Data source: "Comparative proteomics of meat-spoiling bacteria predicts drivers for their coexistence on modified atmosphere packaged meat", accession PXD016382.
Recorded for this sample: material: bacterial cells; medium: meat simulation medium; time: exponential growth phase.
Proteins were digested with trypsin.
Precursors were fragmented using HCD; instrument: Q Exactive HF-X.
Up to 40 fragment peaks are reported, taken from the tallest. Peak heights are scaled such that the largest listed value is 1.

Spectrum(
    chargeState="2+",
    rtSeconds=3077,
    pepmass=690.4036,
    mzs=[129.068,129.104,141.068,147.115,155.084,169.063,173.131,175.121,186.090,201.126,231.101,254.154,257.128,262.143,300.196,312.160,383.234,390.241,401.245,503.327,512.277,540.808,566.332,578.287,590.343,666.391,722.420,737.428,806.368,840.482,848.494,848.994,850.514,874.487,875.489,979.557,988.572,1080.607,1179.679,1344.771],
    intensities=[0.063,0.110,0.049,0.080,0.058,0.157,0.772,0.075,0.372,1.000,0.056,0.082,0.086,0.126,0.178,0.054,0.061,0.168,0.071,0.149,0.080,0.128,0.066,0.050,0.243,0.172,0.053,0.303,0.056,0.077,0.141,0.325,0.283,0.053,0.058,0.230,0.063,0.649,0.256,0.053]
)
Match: SLVTELAYLKDK
Assignment confidence: 99%
Calculated mass: 1378.7708 Da | Cleavages seen: 10 of 11 | Protein: Adenylosuccinate synthetase (purA, A0A2R8A4T9) | Protein's organism: Carnobacterium divergens | Order taken from the database: S1-L2
Assignments: {"y_1": 147.115, "y_2": 262.143, "y_3": 390.241, "y_4": 503.327, "y_5": 666.391, "y_6": 737.428, "y_7": 850.514, "y_8": 979.557, "y_9": 1080.607, "y_9²⁺": 540.808, "y_10": 1179.679, "y_10²⁺": 590.343, "b_2": 201.126, "b_3": 300.196, "b_4": 401.245, "y_1-H2O": 129.104, "b_4-H2O": 383.234, "b_5-H2O": 512.277, "a_2": 173.131, "int. TE": 231.101}